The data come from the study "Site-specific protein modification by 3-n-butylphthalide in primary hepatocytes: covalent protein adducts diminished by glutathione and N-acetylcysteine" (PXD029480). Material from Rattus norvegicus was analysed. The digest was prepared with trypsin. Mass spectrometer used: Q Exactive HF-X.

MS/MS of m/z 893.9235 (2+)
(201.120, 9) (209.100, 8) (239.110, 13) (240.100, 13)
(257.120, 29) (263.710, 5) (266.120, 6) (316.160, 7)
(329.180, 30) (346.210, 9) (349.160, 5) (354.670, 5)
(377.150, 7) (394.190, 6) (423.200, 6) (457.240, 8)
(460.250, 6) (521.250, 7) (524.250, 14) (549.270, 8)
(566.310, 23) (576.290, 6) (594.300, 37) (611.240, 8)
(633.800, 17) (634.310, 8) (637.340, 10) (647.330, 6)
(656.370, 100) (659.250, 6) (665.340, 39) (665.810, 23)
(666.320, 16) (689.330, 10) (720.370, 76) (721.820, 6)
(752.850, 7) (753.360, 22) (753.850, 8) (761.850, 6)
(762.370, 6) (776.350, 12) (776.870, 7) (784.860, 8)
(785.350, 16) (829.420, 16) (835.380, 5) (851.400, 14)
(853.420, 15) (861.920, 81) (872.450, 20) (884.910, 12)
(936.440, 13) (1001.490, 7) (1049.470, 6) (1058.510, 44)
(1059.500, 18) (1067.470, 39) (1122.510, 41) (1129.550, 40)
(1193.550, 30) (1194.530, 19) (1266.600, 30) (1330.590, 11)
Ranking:
#1 TVQQHAGETDPVTTM[Oxidation]R	high, 99%
Molecular formula: C72H119N23O28S
Calculated mass: 1785.8316 Da
Explained intensity: 68%
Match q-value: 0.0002
Protein match: Hydroxyacylglutathione hydrolase, mitochondrial (Hagh, O35952)
Protein positions: 280-295
Organism: Rattus norvegicus
Residues whose order the peaks leave open: T1-V2, G7-E8, T9-D10, P11-V12, T14-R16
Explained peaks: y6-CH4SO (656.37), precursor-CH4SO++ (861.92), y6 (720.37), y10-CH4SO (1058.51), y10 (1122.51), y11-CH4SO (1129.55), b6 (665.34), b10 (1067.47), b5 (594.30), y11 (1193.55), b3 (329.18), y12-CH4SO (1266.60), y12++ (665.81), y8-CH4SO (872.45), y14-NH3++ (785.35), b8 (851.40), y4 (524.25), y8 (936.44), precursor-H2O++ (884.91), y12 (1330.59), a6 (637.34), b2 (201.12), b4 (457.24), y14-H2O++ (784.86), y9-CH4SO (1001.49), y3 (423.20), b6-H2O (647.33), b10-H2O (1049.47), b5-H2O (576.29), y4-CH4SO (460.25)